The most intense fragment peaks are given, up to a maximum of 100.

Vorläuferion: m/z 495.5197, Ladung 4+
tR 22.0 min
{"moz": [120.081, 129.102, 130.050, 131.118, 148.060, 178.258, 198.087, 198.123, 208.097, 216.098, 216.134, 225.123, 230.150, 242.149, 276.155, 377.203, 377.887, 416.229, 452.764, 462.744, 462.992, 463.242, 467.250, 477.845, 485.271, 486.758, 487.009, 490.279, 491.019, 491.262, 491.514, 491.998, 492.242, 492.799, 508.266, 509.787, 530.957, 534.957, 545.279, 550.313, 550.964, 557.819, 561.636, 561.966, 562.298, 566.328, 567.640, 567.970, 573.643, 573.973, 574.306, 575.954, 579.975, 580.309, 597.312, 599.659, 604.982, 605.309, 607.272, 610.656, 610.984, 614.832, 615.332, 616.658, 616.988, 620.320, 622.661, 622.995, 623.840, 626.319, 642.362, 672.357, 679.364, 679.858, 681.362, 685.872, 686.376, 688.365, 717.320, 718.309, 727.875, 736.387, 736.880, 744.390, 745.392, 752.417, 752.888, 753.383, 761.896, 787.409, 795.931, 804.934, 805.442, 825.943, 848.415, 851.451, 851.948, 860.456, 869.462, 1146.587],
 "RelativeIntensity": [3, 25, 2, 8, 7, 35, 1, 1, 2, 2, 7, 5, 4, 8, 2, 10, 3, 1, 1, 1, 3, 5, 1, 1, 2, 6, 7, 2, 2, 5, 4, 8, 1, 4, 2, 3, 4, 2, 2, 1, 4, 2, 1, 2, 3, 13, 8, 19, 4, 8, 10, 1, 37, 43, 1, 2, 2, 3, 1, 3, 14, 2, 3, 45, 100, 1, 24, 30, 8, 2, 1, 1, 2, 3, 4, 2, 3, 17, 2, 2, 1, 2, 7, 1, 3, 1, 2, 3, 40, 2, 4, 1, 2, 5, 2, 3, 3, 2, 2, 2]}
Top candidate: IQSKFEDLNKRKDTKE
Probability correct: 99%
PTMs: none; Monoisotopic mass: 1978.0484 Da; Intensity explained: 42%; Bonds covered: 13 of 15; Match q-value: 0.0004; From protein: Guanine nucleotide-binding protein G(i) subunit alpha-2 (GNAI2, P04899); Species: Homo sapiens; Measured neutral mass: 1978.050 Da
Fragment assignments:
120.081 immonium F
130.050 y1-18
148.060 y1
225.123 b2-17
242.149 b2
276.155 y2
377.203 y3
377.887 y9^3+
416.229 y10^3+
452.764 y7^2+
467.250 y15^4+
491.019 precursor-18^4+
491.262 precursor-17^4+
491.514 precursor-17^4+ isotope
492.242 int. SKFE
508.266 y12^3+
509.787 y8^2+
534.957 b13^3+
550.964 y13^3+
557.819 y9-17^2+
566.328 y9^2+
579.975 y14^3+
580.309 y14^3+ isotope
614.832 y10-18^2+
615.332 y10-17^2+
620.320 y5
622.661 y15^3+
622.995 y15^3+ isotope
623.840 y10^2+
688.365 y11^2+
752.888 y12-18^2+
753.383 y12-17^2+
761.896 y12^2+
825.943 y13^2+
848.415 b7
860.456 y14-18^2+
869.462 y14^2+

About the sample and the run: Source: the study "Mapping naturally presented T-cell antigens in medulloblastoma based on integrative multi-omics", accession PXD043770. Sampled organism(s): Homo sapiens. Proteolytic digestion was not part of the sample preparation. Which instrument and fragmentation? Orbitrap Fusion Lumos and HCD.